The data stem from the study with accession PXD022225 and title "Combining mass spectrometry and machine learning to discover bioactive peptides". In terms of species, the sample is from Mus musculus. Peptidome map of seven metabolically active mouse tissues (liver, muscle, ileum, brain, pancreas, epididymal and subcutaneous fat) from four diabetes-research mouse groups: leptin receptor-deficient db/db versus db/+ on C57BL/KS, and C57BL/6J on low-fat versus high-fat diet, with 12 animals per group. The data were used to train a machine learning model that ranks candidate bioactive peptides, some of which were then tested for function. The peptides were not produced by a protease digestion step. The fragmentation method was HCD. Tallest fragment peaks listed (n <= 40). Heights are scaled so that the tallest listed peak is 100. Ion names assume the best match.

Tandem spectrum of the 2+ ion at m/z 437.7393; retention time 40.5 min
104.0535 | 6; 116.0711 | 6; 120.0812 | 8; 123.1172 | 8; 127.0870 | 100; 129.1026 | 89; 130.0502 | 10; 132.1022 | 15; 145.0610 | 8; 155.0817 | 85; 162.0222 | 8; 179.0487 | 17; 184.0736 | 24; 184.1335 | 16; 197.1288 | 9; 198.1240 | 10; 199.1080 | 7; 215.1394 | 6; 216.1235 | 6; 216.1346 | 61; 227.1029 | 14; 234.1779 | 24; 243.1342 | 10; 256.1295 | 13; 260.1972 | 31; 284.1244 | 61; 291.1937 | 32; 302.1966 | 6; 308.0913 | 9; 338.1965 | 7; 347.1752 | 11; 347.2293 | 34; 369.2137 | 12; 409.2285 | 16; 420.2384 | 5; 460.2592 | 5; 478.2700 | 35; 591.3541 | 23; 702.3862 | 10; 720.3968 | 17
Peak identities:
132.1022  y1
260.1972  y2
347.2293  y3
478.2700  y4
591.3541  y5
720.3968  y6
409.2285  y7²⁺
155.0817  b2
284.1244  b3
460.2592  y4-H2O
702.3862  y6-H2O
127.0870  a2
256.1295  a3
198.1240  int(SK-H2O)
199.1080  int(PE-CO)
215.1394  int(EI-CO)
216.1346  int(SK)
227.1029  int(PE)
243.1342  int(EI)
347.1752  int(MSK)
104.0535  immonium M
ID: GPEIMSKL [0.99]
Formula: C38H67N9O12S
Calculated monoisotopic mass: 873.4630 Da
Share of listed intensity explained: 65%